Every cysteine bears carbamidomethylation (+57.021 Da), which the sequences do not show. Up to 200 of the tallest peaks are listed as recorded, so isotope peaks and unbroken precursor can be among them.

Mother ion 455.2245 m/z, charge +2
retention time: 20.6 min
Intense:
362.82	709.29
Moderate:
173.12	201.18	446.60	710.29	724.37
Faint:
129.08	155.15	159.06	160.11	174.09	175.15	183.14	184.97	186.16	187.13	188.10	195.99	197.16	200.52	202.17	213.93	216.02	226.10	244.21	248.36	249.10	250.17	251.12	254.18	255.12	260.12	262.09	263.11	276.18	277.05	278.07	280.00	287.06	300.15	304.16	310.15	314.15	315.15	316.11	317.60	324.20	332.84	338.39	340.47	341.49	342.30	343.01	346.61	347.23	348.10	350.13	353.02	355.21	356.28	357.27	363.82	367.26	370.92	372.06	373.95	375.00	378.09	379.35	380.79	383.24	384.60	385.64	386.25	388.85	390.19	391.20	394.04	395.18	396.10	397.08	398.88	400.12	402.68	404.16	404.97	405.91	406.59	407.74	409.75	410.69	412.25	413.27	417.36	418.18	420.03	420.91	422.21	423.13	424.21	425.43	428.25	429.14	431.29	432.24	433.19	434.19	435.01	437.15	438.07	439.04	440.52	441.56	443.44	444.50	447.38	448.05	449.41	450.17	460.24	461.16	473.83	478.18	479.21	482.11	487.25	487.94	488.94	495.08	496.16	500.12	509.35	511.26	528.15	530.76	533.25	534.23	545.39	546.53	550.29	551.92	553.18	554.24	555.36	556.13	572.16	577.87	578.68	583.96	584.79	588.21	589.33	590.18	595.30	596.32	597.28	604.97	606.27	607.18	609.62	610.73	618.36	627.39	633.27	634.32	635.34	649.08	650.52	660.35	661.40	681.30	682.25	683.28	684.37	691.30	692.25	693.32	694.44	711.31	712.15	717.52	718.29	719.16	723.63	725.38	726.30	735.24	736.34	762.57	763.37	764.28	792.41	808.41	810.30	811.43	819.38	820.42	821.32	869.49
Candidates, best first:
  TVNYQER (99%)
Modifications: none
Molecular formula: C38H60N12O14
Monoisotopic mass: 908.4352 Da
Explained intensity: 40%
Bond coverage: 3 of 6
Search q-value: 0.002
From protein: Polyribonucleotide nucleotidyltransferase (pnp, Q8X9M3)
Protein positions: 60-66
Protein's organism: Escherichia coli
Neutral mass: 908.434 Da
Cleavage: one end was not made by the enzyme
Residues whose order the peaks leave open: T1-V2, Q5-R7
Peak annotations: 432.24 = y3, 595.30 = y4, 709.29 = y5, 355.21 = y5++, 201.18 = b2, 315.15 = b3, 173.12 = a2, 433.19 = y3 isotope, 596.32 = y4 isotope, 710.29 = y5 isotope

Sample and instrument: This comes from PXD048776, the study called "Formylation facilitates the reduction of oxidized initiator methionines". The biological material was derived from Escherichia coli. The study asks how formylation or acetylation of initiator methionines affects their oxidation and their enzymatic reduction by methionine sulfoxide reductases. These two runs appear to be in vitro assays of a formylated MobB N-terminal substrate reduced by MsrA or by MsrB. Protease: trypsin. Ions fragmented via CID. Low-resolution MS/MS; allow 0.5 m/z on fragment masses.